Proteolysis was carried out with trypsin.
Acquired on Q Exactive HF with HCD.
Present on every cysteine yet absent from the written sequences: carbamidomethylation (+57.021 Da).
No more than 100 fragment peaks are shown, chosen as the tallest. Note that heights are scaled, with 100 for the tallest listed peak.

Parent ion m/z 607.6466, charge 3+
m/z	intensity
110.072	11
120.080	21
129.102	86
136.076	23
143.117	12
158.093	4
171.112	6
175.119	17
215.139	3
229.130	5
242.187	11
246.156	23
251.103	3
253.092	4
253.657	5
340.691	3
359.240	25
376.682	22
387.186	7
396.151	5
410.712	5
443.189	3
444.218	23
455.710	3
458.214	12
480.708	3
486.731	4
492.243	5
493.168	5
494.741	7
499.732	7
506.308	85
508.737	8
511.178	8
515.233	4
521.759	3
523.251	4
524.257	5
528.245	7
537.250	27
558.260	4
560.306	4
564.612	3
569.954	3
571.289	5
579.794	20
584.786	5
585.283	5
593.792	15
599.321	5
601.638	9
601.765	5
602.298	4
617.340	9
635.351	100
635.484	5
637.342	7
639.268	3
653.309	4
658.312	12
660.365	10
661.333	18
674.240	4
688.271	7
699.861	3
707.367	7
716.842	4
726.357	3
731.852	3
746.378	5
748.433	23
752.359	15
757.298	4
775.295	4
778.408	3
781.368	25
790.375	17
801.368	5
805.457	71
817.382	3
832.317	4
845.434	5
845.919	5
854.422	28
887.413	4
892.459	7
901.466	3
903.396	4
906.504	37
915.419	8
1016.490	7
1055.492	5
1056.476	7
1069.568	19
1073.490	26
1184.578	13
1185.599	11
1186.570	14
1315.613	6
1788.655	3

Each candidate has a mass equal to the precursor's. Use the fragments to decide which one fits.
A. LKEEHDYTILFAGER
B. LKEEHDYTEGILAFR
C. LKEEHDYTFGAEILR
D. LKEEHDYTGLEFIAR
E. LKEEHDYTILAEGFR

Option D.

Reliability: confident, 99%
Assigned peaks:
m/z 175.119: y1+
m/z 246.156: y2+
m/z 359.240: y3+
m/z 506.308: y4+
m/z 253.657: y4++
m/z 635.351: y5+
m/z 748.433: y6+
m/z 805.457: y7+
m/z 906.504: y8+
m/z 1069.568: y9+
m/z 661.333: y11++
m/z 790.375: y13++
m/z 854.422: y14++
m/z 569.954: y14+++
m/z 242.187: b2+
m/z 752.359: b6+
m/z 376.682: b6++
m/z 915.419: b7+
m/z 458.214: b7++
m/z 508.737: b8++
m/z 1073.490: b9+
m/z 537.250: b9++
m/z 1186.570: b10+
m/z 593.792: b10++
m/z 1315.613: b11+
m/z 658.312: b11++
m/z 731.852: b12++
m/z 158.093: y1-NH3+
m/z 229.130: y2-NH3+
m/z 617.340: y5-H2O+
m/z 716.842: y12-H2O++
m/z 781.368: y13-H2O++
m/z 499.732: b8-H2O++
m/z 1055.492: b9-H2O+
m/z 1056.476: b9-NH3+
m/z 528.245: b9-H2O++
m/z 584.786: b10-H2O++
m/z 585.283: b10-NH3++
m/z 601.638: precursor-H2O+++
m/z 143.117: internal-GL-CO
m/z 171.112: internal-GL
m/z 253.092: internal-HD
m/z 387.186: internal-KEE
m/z 396.151: internal-EEH
m/z 511.178: internal-EEHD
m/z 110.072: immonium H
m/z 120.080: immonium F
m/z 136.076: immonium Y